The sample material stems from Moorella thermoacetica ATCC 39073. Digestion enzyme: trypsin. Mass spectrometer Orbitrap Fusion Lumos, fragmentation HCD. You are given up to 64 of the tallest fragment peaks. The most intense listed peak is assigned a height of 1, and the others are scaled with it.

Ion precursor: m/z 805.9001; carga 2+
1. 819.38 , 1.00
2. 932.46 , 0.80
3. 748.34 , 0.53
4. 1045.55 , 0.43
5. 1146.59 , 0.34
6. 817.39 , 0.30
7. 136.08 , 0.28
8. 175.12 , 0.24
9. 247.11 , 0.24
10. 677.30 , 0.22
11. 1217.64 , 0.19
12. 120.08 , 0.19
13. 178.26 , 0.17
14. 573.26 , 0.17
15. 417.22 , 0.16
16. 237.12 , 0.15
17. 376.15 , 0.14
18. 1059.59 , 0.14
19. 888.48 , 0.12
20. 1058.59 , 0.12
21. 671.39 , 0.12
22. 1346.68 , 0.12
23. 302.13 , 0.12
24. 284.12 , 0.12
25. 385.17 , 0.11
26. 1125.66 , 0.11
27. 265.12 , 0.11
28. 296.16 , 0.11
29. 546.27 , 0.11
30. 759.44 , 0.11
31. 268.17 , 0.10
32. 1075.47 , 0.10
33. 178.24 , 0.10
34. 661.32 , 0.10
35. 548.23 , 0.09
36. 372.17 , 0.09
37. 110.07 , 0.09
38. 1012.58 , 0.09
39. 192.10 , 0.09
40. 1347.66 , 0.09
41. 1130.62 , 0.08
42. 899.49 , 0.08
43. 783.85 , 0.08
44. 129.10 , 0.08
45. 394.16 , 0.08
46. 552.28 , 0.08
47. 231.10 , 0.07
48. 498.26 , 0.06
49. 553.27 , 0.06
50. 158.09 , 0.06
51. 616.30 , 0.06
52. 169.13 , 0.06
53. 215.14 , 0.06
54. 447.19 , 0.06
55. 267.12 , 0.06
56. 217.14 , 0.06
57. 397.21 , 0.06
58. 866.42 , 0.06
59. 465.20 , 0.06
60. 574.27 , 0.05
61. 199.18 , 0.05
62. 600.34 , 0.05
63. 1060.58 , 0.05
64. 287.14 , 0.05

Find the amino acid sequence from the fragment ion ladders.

Charge 2+ and m/z 805.9001 put the neutral mass of the precursor at 1609.786 Da.

The y series is read from the C-terminus and starts from water plus a proton (19.018):
y1 175.12: +156.10 = R
y? 417.22: +242.10 = a gap consistent with N + Q
y? 546.27: +129.05 = E
y? 677.30: +131.03 = M
y? 748.34: +71.04 = A
y? 819.38: +71.04 = A
y? 932.46: +113.08 = L/I
y? 1045.55: +113.09 = L/I
y? 1146.59: +101.04 = T
y? 1217.64: +71.05 = A
y? 1346.68: +129.04 = E
What remains between the final y ion and the whole peptide (MH+)? 264.11 = a gap consistent with T + Y

b series, N-terminal residue first, counted from a proton (1.007):
b2 265.12: +264.11 = a gap consistent with T + Y
b3 394.16: +129.04 = E
b4 465.20: +71.04 = A

Together the steps give (264.11 Da)EATLLAAME(242.10 Da)R, with each open stretch written as its mass. Any L could be I.

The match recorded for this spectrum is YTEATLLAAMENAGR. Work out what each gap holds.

Gap 264.11 -> YT (264.111)
Gap 242.10 -> NAG (242.102)
Peptide mass: 1609.777 Da (calculated).

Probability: 99%
What each peak is: 136.08 imm. Y; 158.09 y1-17; 175.12 y1; 215.14 int. TL; 231.10 int. TE; 237.12 a2; 247.11 b2-18; 265.12 b2; 284.12 int. TEA-18; 302.13 int. TEA; 376.15 b3-18; 394.16 b3; 417.22 y4; 447.19 b4-18; 465.20 b4; 546.27 y5; 548.23 b5-18; 661.32 b6-18; 677.30 y6; 748.34 y7; 819.38 y8; 932.46 y9; 1045.55 y10; 1146.59 y11; 1217.64 y12; 1346.68 y13
Apparently also in the isolation window: YAHVTFFFNGGVEEPFPGEDR/3 at m/z 805.71, with 372.17 b3; 573.26 y5; 817.39 y7; 866.42 b7; 1075.47 y9